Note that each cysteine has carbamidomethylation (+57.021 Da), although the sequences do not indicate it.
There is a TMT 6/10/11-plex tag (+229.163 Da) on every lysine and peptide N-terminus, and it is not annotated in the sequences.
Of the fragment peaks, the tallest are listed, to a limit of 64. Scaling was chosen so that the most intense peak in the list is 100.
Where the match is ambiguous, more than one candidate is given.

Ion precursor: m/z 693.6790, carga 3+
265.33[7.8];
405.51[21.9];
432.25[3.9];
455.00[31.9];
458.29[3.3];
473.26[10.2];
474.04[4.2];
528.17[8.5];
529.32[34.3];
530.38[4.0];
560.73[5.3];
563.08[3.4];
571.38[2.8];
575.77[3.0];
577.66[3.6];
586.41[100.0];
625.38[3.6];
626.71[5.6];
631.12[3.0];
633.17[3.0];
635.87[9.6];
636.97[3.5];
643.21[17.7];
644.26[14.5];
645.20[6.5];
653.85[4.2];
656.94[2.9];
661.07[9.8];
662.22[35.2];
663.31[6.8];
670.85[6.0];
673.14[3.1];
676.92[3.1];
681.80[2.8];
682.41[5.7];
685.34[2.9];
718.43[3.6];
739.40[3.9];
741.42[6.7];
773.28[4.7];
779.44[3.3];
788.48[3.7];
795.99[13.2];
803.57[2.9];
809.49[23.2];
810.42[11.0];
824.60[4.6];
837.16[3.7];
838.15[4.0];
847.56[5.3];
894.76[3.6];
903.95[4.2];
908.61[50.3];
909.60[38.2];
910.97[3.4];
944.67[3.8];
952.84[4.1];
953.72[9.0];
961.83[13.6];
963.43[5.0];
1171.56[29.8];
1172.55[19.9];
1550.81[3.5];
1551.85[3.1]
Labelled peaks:
y3: 432.25
y4: 529.32
y4 2+: 265.33
y6: 773.28
y9: 1171.56
y9 2+: 586.41
y10 2+: 635.87
b5: 809.49
b5 2+: 405.51
b6: 908.61
b6 2+: 455.00
b9 2+: 653.85
b10 2+: 718.43
b11: 1550.81
b12 2+: 824.60
y4 isotope: 530.38
b5 isotope: 810.42
y9 isotope: 1172.55
b11 isotope: 1551.85
Possible peptides:
  SFVVFVPDWEDPPCR | confident
PTMs: only the fixed ones
Chemical formula: C94[13C]4H140N21[15N]O26S
Precursor mass error: +0.8 ppm
Explained intensity: 54%
Bonds covered: 6 of 14
Organism: Paratrimastix pyriformis
Precursor neutral mass: 2078.015 Da
Termini: one end was not made by the enzyme
Order taken from the database: S1-F5, P7-W9, P13-R15

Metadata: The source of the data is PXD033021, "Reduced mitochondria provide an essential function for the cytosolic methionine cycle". Sample: Paratrimastix pyriformis. Recorded for this sample: material: cells; tmt channels: differential centrifugation subcellular fractions (LOPIT). Protease: trypsin. Measured on Orbitrap Fusion (CID). Fragment tolerance: 0.5 m/z.